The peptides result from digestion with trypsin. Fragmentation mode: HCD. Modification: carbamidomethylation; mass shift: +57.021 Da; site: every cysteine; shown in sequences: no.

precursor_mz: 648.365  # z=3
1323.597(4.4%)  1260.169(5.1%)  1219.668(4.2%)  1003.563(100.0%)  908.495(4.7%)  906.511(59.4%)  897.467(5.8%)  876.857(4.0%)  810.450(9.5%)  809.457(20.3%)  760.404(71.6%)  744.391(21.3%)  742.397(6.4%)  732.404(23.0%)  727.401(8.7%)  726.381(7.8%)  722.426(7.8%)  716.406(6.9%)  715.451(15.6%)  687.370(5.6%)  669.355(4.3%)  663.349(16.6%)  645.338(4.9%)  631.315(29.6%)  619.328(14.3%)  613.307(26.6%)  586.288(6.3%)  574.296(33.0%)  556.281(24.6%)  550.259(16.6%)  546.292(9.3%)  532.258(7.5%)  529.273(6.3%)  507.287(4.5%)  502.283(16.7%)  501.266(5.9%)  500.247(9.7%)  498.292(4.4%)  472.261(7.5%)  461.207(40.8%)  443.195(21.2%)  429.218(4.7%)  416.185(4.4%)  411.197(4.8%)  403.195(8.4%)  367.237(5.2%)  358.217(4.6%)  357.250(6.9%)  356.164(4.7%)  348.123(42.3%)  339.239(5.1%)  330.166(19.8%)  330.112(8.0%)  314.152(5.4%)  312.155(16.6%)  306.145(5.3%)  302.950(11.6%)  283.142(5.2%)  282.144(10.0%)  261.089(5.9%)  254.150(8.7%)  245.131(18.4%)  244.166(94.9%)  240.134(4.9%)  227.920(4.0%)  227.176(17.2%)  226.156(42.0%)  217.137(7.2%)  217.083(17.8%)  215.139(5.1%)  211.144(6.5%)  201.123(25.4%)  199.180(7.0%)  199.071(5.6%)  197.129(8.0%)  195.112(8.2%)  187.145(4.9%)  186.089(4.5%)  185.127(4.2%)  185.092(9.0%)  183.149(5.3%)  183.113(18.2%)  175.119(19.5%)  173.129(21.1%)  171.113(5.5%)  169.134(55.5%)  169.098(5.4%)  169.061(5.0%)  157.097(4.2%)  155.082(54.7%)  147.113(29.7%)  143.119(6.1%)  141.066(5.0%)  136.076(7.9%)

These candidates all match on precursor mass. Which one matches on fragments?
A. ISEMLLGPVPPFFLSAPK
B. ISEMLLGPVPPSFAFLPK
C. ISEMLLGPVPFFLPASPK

B, ISEMLLGPVPPSFAFLPK.

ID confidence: very high, 99%
Annotated peaks: 1003.56 = y9, 244.17 = y2, 906.51 = y8, 169.13 = internal-PV-CO, 155.08 = internal-GP, 348.12 = internal-SEM, 226.16 = y2-H2O, 461.21 = b4, 574.30 = b5, 147.11 = y1, 201.12 = b2, 556.28 = b5-H2O, 744.39 = b7, 443.20 = b4-H2O, 173.13 = a2, 809.46 = y7, 330.17 = b3, 245.13 = internal-ML, 183.11 = b2-H2O, 217.08 = internal-SE, 227.18 = internal-LL, 502.28 = y9^2, 312.16 = b3-H2O, 663.35 = internal-PSFAFL, 282.14 = internal-PPS, 500.25 = internal-PPSFA, 546.29 = a5, 185.09 = internal-PS, 254.15 = internal-GPV, 403.20 = internal-PSFA, 195.11 = internal-PP, 330.11 = internal-SEM-H2O, 197.13 = internal-PV, 726.38 = b7-H2O, 722.43 = y6, 217.14 = internal-ML-CO, 199.18 = internal-LL-CO, 357.25 = y3, 716.41 = a7, 211.14 = internal-LP, 143.12 = internal-LG-CO, 261.09 = internal-EM, 687.37 = b6, 199.07 = internal-SE-H2O, 171.11 = internal-LG, 306.15 = internal-SFA, 183.15 = internal-LP-CO, 367.24 = internal-LGPV, 339.24 = y3-H2O, 358.22 = internal-MLL, 157.10 = internal-PS-CO